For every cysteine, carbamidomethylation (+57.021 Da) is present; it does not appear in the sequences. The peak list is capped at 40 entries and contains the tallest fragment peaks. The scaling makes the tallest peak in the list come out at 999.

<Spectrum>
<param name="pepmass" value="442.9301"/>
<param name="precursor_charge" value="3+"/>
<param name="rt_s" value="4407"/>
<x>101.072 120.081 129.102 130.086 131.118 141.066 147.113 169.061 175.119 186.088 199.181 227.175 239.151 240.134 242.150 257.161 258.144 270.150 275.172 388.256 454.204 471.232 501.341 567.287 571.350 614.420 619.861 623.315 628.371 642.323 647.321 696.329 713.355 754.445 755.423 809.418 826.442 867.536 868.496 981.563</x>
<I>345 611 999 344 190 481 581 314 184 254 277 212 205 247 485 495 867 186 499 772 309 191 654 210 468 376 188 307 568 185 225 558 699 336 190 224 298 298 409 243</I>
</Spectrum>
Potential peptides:
- ANERLELLLQK (prob. 99%)
Modified residues: none
Calculated mass: 1325.7667 Da
Backbone bonds with an ion: 8 of 10
Assignments: y1 at 147.11; y2 at 275.17; y3 at 388.26; y4 at 501.34; y5 at 614.42; y9^2 at 571.35; y10^2 at 628.37; b2 at 186.09; b4 at 471.23; b6 at 713.36; b7 at 826.44; y1-H2O at 129.10; y1-NH3 at 130.09; y2-H2O at 257.16; y2-NH3 at 258.14; y10-NH3^2 at 619.86; b2-NH3 at 169.06; b4-NH3 at 454.20; b5-NH3 at 567.29; b6-NH3 at 696.33; b7-NH3 at 809.42; int. LL-CO at 199.18; int. LL at 227.18; int. LQ at 242.15; imm. Q at 101.07

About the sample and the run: The analysed material came from Homo sapiens. Sample details: material: peripheral blood mononuclear cells; treatment: inflammatory stimulation plus dexamethasone; extract: nuclear proteins; method: Q Exactive LC-MS/MS. Digested with trypsin. The technique used to fragment the peptides was HCD.